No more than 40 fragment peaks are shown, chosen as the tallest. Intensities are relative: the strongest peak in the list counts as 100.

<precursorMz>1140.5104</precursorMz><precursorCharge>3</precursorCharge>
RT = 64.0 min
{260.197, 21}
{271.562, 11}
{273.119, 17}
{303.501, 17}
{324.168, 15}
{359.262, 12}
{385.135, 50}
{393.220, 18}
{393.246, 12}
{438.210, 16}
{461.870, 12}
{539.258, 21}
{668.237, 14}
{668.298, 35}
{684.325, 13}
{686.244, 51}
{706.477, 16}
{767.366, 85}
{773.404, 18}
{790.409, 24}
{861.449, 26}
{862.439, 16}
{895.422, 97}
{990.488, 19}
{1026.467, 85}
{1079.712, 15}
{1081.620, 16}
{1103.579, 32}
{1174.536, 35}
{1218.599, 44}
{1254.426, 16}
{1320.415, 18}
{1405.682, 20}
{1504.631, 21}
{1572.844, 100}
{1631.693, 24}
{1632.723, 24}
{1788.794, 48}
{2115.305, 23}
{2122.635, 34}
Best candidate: SVHNTEVQMFGESGQPDGDWDLEADNMAVIK
Posterior probability: 99%
Mods: none | Formula: C145H219N39O53S2 | Calculated monoisotopic mass: 3418.5082 Da | Precursor mass error: +0.3 ppm | Share of listed intensity explained: 61% | Cleavages seen: 15 of 30 | Observed mass: 3418.509 Da
Fragment ions: y2 at 260.197, internal SGQ at 273.119, b3 at 324.168, y3 at 359.262, internal PDGD at 385.135, b4 at 438.210, b5 at 539.258, b6 at 668.298, internal PDGDWD at 686.244, b7 at 767.366, y7 at 790.409, y8 at 861.449, b8 at 895.422, y9 at 990.488, b9 at 1026.467, y10 at 1103.579, y11 at 1218.599, b15 at 1631.693, y16 at 1788.794

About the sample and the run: Organism of origin: Schistosoma mansoni. Sample details: material: esophageal fragment; time: adult, 45 days after mouse infection. The protein sample was treated with trypsin for digestion.